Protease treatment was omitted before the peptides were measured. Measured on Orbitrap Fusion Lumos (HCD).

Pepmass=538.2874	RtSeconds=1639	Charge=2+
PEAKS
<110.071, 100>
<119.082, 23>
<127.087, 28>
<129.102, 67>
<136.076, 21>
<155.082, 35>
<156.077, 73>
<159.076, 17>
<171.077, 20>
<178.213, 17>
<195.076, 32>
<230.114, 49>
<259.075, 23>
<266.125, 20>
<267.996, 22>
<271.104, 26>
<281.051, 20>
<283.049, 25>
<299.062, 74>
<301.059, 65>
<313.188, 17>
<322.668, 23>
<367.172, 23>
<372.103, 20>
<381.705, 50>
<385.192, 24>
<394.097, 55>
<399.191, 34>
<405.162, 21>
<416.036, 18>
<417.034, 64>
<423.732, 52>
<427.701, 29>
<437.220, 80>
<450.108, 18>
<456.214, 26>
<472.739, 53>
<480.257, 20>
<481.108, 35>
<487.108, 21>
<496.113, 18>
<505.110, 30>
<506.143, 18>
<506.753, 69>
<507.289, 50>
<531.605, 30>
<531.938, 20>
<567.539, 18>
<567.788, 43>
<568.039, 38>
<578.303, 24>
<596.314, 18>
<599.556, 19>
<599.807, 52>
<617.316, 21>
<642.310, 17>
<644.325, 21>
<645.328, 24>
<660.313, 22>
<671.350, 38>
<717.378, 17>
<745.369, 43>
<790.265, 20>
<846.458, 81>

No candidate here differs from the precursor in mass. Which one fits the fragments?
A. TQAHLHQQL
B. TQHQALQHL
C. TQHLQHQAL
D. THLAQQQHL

TQHLQHQAL, candidate C.

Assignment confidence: very high
Identified fragments: y5 596.314, y7 846.458, y7^2 423.732, b2 230.114, b3 367.172, b4 480.257, b6 745.369, b7^2 437.220, b8^2 472.739, y3-H2O 313.188, a6 717.378, immonium H 110.071